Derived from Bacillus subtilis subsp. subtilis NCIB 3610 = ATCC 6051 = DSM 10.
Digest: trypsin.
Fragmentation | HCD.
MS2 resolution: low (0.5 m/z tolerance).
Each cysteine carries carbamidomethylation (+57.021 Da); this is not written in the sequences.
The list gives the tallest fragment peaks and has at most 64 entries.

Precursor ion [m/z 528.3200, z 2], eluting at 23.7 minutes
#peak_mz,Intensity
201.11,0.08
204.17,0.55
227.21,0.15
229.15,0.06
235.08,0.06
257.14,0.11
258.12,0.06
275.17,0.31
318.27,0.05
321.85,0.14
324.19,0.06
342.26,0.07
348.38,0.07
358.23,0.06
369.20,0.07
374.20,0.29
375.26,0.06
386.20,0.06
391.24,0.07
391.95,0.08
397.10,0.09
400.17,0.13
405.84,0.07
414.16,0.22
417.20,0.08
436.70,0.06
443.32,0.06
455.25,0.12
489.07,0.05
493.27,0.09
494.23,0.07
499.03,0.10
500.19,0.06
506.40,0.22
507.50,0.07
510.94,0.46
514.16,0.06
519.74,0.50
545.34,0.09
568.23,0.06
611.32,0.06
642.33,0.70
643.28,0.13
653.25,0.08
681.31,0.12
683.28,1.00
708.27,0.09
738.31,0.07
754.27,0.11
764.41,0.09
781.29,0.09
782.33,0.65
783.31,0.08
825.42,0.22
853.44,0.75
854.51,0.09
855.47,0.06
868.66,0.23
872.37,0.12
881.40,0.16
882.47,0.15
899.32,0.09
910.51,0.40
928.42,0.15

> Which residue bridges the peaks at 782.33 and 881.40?
Here the gap is 99.07, a match for valine (V) with its residue mass of 99.07.

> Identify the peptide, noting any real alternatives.
GLSRPAVTVR
Probability: 0.99
Could also be: n/a

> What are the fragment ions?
{"y2-NH3": 257.14, "y6++": 321.85, "a4": 386.20, "b4-NH3": 397.10, "b4": 414.16, "y8++": 443.32, "b5-H2O": 493.27, "y5": 545.34, "y6": 642.33, "y6 isotope": 643.28, "b7": 681.31, "b8-H2O": 764.41, "b8": 782.33, "b8 isotope": 783.31, "b9": 881.40}

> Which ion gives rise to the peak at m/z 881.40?
m/z 881.40 is labelled b9, which refers to the first 9 residues (GLSRPAVTV), charge 1+.